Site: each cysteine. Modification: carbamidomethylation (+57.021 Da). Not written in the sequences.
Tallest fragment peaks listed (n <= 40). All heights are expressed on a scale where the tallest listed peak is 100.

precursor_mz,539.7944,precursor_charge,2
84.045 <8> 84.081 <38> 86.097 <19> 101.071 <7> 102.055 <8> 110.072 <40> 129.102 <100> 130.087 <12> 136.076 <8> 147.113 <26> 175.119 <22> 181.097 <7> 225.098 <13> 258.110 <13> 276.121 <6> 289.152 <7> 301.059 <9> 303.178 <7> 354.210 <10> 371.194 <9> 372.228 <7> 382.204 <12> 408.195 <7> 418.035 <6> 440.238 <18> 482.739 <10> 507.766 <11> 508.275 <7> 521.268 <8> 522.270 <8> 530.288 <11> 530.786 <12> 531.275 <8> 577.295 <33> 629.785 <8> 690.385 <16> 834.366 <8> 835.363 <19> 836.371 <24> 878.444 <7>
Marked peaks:
- y1 +R, 175.119
- y2 +Q, 303.178
- y3 +H, 440.238
- y4 +H, 577.295
- y4++, 289.152
- y5 +I, 690.385
- b3 +SST, 276.121
- b3-H2O, 258.110
- b4-H2O, 371.194
- precursor-H2O++, 530.786
- precursor-NH3++, 531.275
- Q-NH3 immonium, 84.045
- L/I immonium, 86.097
- Q immonium, 101.071
- H immonium, 110.072
Top candidate: SSTLIHHQR
Confidence in the match: 98%
PTMs: none | Formula: C45H75N17O14 | Calculated mass: 1077.5679 Da | Precursor error: +5.8 ppm | Order taken from the database: S1-T3

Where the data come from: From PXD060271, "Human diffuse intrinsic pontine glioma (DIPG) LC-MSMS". The sample is from Homo sapiens. Whole cell lysates pulled down with anti-Flag affinity gel; eluates run on SDS-PAGE, Coomassie-stained, all bands excised and in-gel digested; LC-MS/MS on Q Exactive HF; proteins searched against human UniProt at 1% FDR. Peptides were produced with trypsin as the protease. Precursors were fragmented using HCD; instrument: Q Exactive HF.